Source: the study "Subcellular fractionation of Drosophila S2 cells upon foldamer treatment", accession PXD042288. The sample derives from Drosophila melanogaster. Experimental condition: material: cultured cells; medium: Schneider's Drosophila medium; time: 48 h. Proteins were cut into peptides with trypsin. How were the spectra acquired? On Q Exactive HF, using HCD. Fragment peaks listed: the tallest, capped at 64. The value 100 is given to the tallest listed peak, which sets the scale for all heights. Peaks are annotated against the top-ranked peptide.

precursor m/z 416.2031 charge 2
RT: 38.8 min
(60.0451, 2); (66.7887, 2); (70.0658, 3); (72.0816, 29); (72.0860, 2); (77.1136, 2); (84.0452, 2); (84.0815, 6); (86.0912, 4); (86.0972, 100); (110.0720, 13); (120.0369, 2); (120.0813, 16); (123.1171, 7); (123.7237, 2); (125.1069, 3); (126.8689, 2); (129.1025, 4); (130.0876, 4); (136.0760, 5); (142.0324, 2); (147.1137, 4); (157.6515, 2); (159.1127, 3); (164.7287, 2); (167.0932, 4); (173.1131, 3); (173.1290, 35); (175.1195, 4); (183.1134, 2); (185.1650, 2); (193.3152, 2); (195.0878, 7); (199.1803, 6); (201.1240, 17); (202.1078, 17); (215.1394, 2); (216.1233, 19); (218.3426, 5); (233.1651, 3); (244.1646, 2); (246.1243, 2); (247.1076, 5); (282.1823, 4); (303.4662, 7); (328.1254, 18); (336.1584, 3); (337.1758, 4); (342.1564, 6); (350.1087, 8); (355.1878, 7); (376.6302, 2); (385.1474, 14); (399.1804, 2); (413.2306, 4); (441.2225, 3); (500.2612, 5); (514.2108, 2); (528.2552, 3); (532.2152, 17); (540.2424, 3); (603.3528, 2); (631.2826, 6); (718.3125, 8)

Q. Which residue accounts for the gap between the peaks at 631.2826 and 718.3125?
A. The gap equals 87.0299 and corresponds to serine (S), which has a residue mass of 87.0320.

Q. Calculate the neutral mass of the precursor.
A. 830.392 Da [(m/z − 1.00728) × 2].

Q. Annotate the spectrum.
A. 60.0451 = immonium S, 72.0816 = immonium V, 86.0972 = immonium L/I, 110.0720 = immonium H, 120.0813 = immonium F, 167.0932 = internal GH-CO, 173.1290 = a2, 183.1134 = b2-H2O, 195.0878 = internal GH, 201.1240 = b2, 282.1823 = b3-H2O, 328.1254 = y3, 342.1564 = internal FGH, 385.1474 = y4, 399.1804 = internal FGHG, 441.2225 = internal VFGH, 514.2108 = y5-H2O, 532.2152 = y5, 631.2826 = y6, 718.3125 = y7

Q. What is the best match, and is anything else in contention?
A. LSVFGHGD
Confidence: confident
Runners-up: none found

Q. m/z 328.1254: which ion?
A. The peak at m/z 328.1254 is y3: the last 3 residues (HGD), charge 1+.

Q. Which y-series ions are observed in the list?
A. y3, y4, y5, y6 and y7.

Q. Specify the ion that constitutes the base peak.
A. You are looking at immonium L/I at m/z 86.0972, which corresponds to the immonium ion of leucine or isoleucine.

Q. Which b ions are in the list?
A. b2.